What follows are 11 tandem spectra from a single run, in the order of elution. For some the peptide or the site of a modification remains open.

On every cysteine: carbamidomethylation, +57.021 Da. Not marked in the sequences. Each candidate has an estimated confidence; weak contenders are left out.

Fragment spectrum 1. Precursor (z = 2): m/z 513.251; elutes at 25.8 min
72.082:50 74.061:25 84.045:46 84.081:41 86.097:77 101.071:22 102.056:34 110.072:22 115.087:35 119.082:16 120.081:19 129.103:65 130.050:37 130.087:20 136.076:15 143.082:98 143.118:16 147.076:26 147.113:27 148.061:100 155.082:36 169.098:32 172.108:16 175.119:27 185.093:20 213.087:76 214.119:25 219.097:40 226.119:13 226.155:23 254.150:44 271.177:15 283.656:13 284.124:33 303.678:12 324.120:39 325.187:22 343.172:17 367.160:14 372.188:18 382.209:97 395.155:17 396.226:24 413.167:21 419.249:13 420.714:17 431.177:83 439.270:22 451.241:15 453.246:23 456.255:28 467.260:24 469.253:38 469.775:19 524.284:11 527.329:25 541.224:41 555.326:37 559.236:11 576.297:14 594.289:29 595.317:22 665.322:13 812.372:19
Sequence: AAAPGVQPDAE, probability 0.99
Molecular formula: C43H68N12O17
Cleavages seen: 6 of 10
From protein: Maleylacetoacetate isomerase (WJ35_13010, A0A108CBV7)
Measured neutral mass: 1024.487 Da
Residues whose order the peaks leave open: P4-V6, P8-D9
Assigned peaks: 148.061: y1; 143.082: b2; 382.209: int. PGVQ; 431.177: y4; 72.082: imm V; 84.045: imm E-H2O; 254.150: int. PGV; 541.224: y5-H2O; 219.097: y2; 130.050: y1-H2O; 115.087: a2; 102.056: imm E; 284.124: int. PDA; 594.289: int. PGVQPD; 214.119: b3; 467.260: b6; 325.187: int. VQP; 101.071: imm Q; 595.317: b7; 413.167: y4-H2O; 812.372: y8; 226.119: int. APG; 559.236: y5

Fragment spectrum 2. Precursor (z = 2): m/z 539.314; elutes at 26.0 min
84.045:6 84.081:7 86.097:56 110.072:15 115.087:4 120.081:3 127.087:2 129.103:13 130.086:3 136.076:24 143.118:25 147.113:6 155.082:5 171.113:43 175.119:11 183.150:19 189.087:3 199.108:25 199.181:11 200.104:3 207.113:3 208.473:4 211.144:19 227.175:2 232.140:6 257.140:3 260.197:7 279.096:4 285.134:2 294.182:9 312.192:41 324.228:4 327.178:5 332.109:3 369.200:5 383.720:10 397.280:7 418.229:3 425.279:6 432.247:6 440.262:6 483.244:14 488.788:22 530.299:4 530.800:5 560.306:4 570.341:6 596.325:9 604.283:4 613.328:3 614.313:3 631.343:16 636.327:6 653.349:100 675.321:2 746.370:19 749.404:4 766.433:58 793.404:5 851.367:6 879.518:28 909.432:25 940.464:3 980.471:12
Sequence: TPLIGINHGR, probability 0.99
Molecular formula: C47H80N16O13
Cleavages seen: 9 of 9
Measured neutral mass: 1076.613 Da
Residues whose order the peaks leave open: none
Assigned peaks: 653.349: y6; 766.433: y7; 86.097: imm L/I; 171.113: a2; 312.192: b3; 879.518: y8; 199.108: b2; 488.788: y9(2+); 183.150: int. PL-CO; 211.144: int. PL; 110.072: imm H; 483.244: y4; 199.181: int. LI-CO; 175.119: y1; 383.720: y7(2+); 294.182: b3-H2O; 596.325: y5; 397.280: a4; 425.279: b4; 440.262: y8(2+); 636.327: y6-NH3; 232.140: y2; 369.200: y3; 530.800: precursor-NH3(2+); 327.178: y6(2+); 324.228: int. PLI; 749.404: y7-NH3; 227.175: int. LI
Probably co-isolated: VAYDAQGDLK/2 at m/z 540.27, with 147.113: y1; 260.197: y2; 432.247: y4; 560.306: y5; 631.343: y6; 746.370: y7; 909.432: y8; 980.471: y9

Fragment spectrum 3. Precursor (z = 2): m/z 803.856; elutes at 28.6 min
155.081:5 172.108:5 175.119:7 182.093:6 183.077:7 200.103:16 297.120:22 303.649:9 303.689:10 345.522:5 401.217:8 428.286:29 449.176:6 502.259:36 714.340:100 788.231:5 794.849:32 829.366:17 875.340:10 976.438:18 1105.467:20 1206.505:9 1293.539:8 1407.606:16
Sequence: QANSTEFDPDTPER, probability 0.99
Molecular formula: C66H99N19O28
Cleavages seen: 9 of 13
From protein: CTP synthase (pyrG, A0AA89CH37)
Measured neutral mass: 1605.697 Da
Residues whose order the peaks leave open: Q1-A2, S4-T5, P9-D10, P12-E13
Assigned peaks: 714.340: y6; 502.259: y4; 794.849: precursor-H2O(2+); 297.120: b3-NH3; 1105.467: y9; 976.438: y8; 829.366: y7; 200.103: b2; 1407.606: y12; 875.340: b8-H2O; 1206.505: b11; 1293.539: y11; 401.217: y3; 183.077: b2-NH3; 175.119: y1; 182.093: b2-H2O; 172.108: a2

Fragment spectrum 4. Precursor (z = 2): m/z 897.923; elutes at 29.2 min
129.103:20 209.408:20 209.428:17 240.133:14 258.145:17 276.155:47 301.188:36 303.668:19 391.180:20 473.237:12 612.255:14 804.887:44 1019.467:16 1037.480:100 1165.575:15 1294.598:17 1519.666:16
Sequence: ADGTGVEKPGDYTLDEK, probability 0.90
Molecular formula: C76H119N19O31
Cleavages seen: 6 of 16
Measured neutral mass: 1793.831 Da
Residues whose order the peaks leave open: A1-D2, G3-V6, P9-L14, E16-K17
Assigned peaks: 1037.480: y9; 276.155: y2; 804.887: y15(2+); 391.180: y3; 129.103: y1-H2O; 258.145: y2-H2O; 1294.598: y11; 1019.467: y9-H2O; 1519.666: b15; 1165.575: y10; 612.255: b7-H2O

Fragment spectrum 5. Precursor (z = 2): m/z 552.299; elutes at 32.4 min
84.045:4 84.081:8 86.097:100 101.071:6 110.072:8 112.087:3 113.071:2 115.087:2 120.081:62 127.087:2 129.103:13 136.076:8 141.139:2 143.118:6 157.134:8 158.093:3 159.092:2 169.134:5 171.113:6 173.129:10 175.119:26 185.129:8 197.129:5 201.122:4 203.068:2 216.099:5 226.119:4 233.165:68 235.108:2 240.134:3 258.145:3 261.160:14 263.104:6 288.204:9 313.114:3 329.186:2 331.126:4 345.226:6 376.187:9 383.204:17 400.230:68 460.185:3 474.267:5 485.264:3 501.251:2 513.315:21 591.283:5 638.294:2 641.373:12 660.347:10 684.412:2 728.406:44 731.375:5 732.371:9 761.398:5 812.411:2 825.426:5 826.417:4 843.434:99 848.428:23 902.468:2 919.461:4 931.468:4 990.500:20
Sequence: LFDSQIPQR, probability 0.99
Molecular formula: C49H78N14O15
Cleavages seen: 7 of 8
Measured neutral mass: 1102.583 Da
Residues whose order the peaks leave open: P7-Q8
Assigned peaks: 86.097: imm L/I; 843.434: y7; 400.230: y3; 233.165: a2; 120.081: imm F; 728.406: y6; 175.119: y1; 513.315: y4; 990.500: y8; 383.204: y3-NH3; 261.160: b2; 641.373: y5; 376.187: b3; 101.071: imm Q; 263.104: int. FD; 216.099: int. SQ; 825.426: y7-H2O; 591.283: b5; 84.045: imm Q-NH3; 226.119: int. PQ; 331.126: int. DSQ; 158.093: y1-NH3; 112.087: imm R-NH3; 313.114: int. DSQ-H2O; 235.108: int. FD-CO; 203.068: int. DS

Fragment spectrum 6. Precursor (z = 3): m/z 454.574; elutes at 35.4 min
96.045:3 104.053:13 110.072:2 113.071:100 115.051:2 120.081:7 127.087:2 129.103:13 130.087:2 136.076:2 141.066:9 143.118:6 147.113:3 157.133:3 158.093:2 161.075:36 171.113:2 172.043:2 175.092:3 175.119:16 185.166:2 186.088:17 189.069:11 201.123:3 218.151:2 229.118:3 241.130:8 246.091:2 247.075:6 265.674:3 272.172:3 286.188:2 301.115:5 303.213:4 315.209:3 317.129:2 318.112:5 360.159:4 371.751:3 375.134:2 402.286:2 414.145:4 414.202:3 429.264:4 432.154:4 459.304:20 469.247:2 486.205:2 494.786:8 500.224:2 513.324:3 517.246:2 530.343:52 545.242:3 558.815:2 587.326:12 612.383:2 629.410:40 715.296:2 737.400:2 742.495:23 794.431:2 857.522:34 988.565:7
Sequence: GMGGAMDLVAGVKR, probability 0.99
Molecular formula: C56H100N18O17S2
Cleavages seen: 11 of 13
Measured neutral mass: 1360.700 Da
Residues whose order the peaks leave open: G1-M2, G4-A5
Assigned peaks: 530.343: y5; 629.410: y6; 161.075: a2; 857.522: y8; 742.495: y7; 459.304: y4; 186.088: int. GGA; 175.119: y1; 104.053: imm M; 587.326: y12(2+); 189.069: b2; 494.786: y9(2+); 988.565: y9; 247.075: int. MD; 143.118: int. VA-CO; 318.112: int. AMD; 429.264: y8(2+); 303.213: y2; 360.159: int. MDL; 229.118: int. DL; 371.751: y7(2+); 315.209: y6(2+); 265.674: y5(2+); 201.123: int. DL-CO; 558.815: y11(2+); 375.134: int. GAMD; 246.091: b3; 402.286: y3; 115.051: int. GG; 171.113: int. VA; 158.093: y1-NH3; 715.296: b8-H2O; 317.129: int. MGGA; 612.383: y6-NH3; 286.188: y2-NH3

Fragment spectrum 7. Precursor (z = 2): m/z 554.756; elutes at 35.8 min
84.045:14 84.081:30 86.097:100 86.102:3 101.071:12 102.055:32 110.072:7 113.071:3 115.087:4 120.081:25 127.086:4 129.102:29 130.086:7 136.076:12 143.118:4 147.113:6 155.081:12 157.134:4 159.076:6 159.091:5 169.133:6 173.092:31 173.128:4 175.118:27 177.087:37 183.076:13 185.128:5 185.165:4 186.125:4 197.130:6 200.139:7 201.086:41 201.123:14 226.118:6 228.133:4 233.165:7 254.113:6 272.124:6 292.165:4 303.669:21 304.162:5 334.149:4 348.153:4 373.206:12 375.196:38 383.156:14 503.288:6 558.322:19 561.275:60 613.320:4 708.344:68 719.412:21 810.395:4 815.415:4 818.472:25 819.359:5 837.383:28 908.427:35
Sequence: EAAEFWAER, probability 0.99
Molecular formula: C50H69N13O16
Cleavages seen: 7 of 8
Measured neutral mass: 1107.497 Da
Residues whose order the peaks leave open: E1-A2
Assigned peaks: 708.344: y5; 561.275: y4; 201.086: b2; 375.196: y3; 908.427: y7; 102.055: a1; 173.092: a2; 837.383: y6; 175.118: y1; 120.081: imm F; 84.045: imm E-H2O; 383.156: b4-H2O; 183.076: b2-H2O; 254.113: b3-H2O; 272.124: b3; 159.091: imm W; 304.162: y2; 348.153: int. AEF

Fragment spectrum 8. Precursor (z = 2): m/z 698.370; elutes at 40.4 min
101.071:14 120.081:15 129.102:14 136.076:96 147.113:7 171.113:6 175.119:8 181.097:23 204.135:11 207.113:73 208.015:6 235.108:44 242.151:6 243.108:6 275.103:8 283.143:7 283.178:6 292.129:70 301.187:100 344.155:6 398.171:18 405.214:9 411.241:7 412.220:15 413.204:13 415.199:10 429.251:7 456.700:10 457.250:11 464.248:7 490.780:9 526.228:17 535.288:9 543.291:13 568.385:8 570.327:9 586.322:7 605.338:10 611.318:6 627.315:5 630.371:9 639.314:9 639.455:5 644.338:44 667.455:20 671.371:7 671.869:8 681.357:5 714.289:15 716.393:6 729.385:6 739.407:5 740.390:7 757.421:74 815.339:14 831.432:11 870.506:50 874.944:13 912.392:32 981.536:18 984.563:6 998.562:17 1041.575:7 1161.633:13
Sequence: SFYQILTNQPGK, probability 0.99
Molecular formula: C64H98N16O19
Cleavages seen: 9 of 11
Measured neutral mass: 1394.725 Da
Residues whose order the peaks leave open: S1-F2, N8-Q9
Assigned peaks: 301.187: y3; 136.076: imm Y; 757.421: y7; 207.113: a2; 292.129: int. YQ; 870.506: y8; 644.338: y6; 235.108: b2; 398.171: b3; 981.536: y9-NH3; 998.562: y9; 526.228: b4; 120.081: imm F; 412.220: y4-NH3; 129.102: y1-H2O; 101.071: imm Q; 543.291: y5; 1161.633: y10; 204.135: y2; 639.314: b5; 490.780: y9-H2O(2+); 405.214: int. YQI; 283.143: int. QPG; 147.113: y1; 740.390: y7-NH3; 242.151: int. QI; 344.155: int. TNQ; 283.178: y3-H2O; 243.108: int. NQ; 611.318: a5; 739.407: y7-H2O; 627.315: y6-NH3

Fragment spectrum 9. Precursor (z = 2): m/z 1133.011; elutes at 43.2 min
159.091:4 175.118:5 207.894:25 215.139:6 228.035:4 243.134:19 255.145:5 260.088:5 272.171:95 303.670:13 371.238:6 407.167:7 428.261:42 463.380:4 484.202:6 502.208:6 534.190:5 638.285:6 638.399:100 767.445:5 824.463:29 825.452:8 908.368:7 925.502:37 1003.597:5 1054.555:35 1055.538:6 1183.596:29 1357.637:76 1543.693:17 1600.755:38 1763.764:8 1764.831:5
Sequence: IESGDYGWCEETGEPIGIPR, probability 0.90
Molecular formula: C98H145N25O35S
Cleavages seen: 7 of 19
From protein: RNA polymerase-binding transcription factor DksA (dksA, A0A105LVX7)
Measured neutral mass: 2264.007 Da
Residues whose order the peaks leave open: I1-E2, S3-D5, C9-I18
Assigned peaks: 272.171: y2; 1357.637: y12; 1600.755: y14; 243.134: b2; 1543.693: y13; 908.368: b8; 407.167: int. YGW; 215.139: a2; 484.202: b5-H2O; 502.208: b5; 260.088: int. SGD; 175.118: y1; 255.145: y2-NH3; 159.091: imm W

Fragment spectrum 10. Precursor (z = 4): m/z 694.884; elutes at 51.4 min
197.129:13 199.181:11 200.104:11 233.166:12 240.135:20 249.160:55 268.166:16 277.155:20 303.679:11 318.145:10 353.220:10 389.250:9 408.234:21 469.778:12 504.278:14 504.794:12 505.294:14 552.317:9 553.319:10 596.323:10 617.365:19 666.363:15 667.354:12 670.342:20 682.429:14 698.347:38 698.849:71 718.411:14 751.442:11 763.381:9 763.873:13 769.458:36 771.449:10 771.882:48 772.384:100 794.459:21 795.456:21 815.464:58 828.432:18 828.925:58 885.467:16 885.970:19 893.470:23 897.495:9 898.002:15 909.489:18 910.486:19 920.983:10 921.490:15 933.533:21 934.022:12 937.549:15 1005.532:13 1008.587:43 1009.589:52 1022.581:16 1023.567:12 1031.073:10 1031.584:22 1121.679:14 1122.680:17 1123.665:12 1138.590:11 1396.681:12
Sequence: KLAGALGASPAAILFGSNDLDKNYTLR, probability 0.99
Molecular formula: C124H202N34O38
Cleavages seen: 13 of 26
From protein: Outer-membrane lipoprotein carrier protein (lolA, A0AA40REZ4)
Measured neutral mass: 2775.507 Da
Residues whose order the peaks leave open: K1-A8, P10-A11, G16-D19, T25-R27
Assigned peaks: 1009.589: b12 13C; 771.882: y13(2+); 1008.587: b12; 698.347: y12(2+); 769.458: b9; 795.456: y6 13C; 794.459: y6; 240.135: int. PAA; 910.486: y7 13C; 828.432: y14(2+); 909.489: y7; 1122.680: b13 13C; 1022.581: y8; 666.363: y5; 937.549: b11; 1121.679: b13; 505.294: b12(2+) 13C; 682.429: b8; 1005.532: y8-NH3; 504.794: b12(2+); 751.442: b9-H2O; 200.104: int. AGA; 353.220: b4-NH3; 552.317: y4; 763.381: y13-NH3(2+); 389.250: y3

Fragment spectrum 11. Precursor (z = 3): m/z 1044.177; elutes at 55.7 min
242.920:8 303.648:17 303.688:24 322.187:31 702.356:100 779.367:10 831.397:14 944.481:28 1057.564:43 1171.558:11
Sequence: VTAYACLPQYPYSPFSEVIIEPPADFR, probability 0.60
Measured neutral mass: 3129.509 Da
Assigned peaks: 702.356: y6; 1057.564: y9; 322.187: y2; 944.481: y8; 831.397: y7; 779.367: b7

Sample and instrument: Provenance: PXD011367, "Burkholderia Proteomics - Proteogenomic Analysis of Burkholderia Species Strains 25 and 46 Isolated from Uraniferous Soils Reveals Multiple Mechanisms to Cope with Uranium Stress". This sample is of Burkholderia sp. H5.7(2011) origin. Cell pellets lysed in SDS buffer with freeze-thaw and bead beating; SDS-PAGE lanes cut into four sections, in-gel trypsin digestion; nanoLC C18 60 min gradient, Q Exactive HF data-dependent MS/MS; three technical replicates. The protein sample was treated with trypsin for digestion.